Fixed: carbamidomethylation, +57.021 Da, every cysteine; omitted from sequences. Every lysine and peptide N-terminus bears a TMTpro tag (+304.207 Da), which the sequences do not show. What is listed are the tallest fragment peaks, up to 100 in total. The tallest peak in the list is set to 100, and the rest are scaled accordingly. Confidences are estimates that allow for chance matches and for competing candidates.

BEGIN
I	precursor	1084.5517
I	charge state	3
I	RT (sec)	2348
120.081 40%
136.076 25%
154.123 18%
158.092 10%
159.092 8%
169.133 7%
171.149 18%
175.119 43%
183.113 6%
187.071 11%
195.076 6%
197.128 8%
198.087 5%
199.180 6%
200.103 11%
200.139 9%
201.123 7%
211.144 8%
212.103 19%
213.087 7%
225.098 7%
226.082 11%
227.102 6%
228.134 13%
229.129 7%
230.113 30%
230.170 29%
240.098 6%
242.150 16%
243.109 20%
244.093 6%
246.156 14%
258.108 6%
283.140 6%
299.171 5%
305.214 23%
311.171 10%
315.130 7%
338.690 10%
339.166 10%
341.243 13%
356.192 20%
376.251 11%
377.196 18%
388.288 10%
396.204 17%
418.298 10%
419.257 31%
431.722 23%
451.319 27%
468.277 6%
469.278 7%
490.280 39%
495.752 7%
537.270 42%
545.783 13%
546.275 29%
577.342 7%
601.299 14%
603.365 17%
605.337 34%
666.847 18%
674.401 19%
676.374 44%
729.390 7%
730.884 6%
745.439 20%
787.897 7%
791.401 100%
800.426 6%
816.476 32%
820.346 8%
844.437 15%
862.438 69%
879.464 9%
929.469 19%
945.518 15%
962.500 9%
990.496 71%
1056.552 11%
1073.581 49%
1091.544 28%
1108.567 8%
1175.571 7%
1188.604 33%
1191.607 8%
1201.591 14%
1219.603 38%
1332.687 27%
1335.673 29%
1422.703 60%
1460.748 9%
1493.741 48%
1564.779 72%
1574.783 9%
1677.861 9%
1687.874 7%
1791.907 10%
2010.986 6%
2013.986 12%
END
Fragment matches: 175.119 [y1 +R]; 246.156 [y2 +A]; 377.196 [y3 +M]; 490.280 [y4 +L]; 603.365 [y5 +I]; 674.401 [y6 +A]; 745.439 [y7 +A]; 816.476 [y8 +A]; 945.518 [y9 +E]; 1073.581 [y10 +Q]; 1188.604 [y11 +D]; 1335.673 [y12 +F]; 1422.703 [y13 +S]; 1493.741 [y14 +A]; 1564.779 [y15 +A]; 1677.861 [y16 +I]; 1791.907 [y17 +N]; 419.257 [b1 +N]; 605.337 [b2 +W]; 676.374 [b3 +A]; 791.401 [b4 +D]; 862.438 [b5 +A]; 990.496 [b6 +Q]; 1091.544 [b7 +T]; 1219.603 [b8 +Q]; 1332.687 [b9 +I]; 1460.748 [b10 +Q]; 1574.783 [b11 +N]; 1687.874 [b12 +I]; 158.092 [y1-NH3]; 229.129 [y2-NH3]; 1056.552 [y10-NH3]; 1201.591 [b8-H2O]; 577.342 [a2]; 962.500 [a6]; 1191.607 [a8]; 187.071 [int(AD)]; 200.103 [int(AQ)]; 200.139 [int(NI-CO)]; 212.103 [int(QT-H2O)]; 228.134 [int(NI)]; 230.113 [int(QT)]; 240.098 [int(QE-H2O)]; 242.150 [int(QI)]; 243.109 [int(QN)]; 244.093 [int(DQ)]; 258.108 [int(QE)]; 299.171 [int(NIA)]; 315.130 [int(DAQ)]; 356.192 [int(IQN)]; 469.278 [int(IQNI)]; 120.081 [immonium F]; 159.092 [immonium W]; 305.214 [cleaved tag]
Plausible peptides:
- NWADAQTQIQNIAASFDQEAAAILMAR: 0.99
Intensity explained: 70% | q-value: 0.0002 | Protein match: Protein transport protein Sec23A (Sec23a, Q01405) | Location: 502-528 | Taxon: Mus musculus | Residues whose order the peaks leave open: none

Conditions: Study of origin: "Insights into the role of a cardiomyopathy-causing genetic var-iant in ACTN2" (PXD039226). Sample organism: Mus musculus. Sample conditions: strain: C57BL/6J; material: embryonic heart ventricle; time: embryonic day 15.5; multiplexed genotypes: wild type and homozygous Actn2 p.Met228Thr (6 each). Protease: trypsin. Note that the instrument was Q Exactive HF.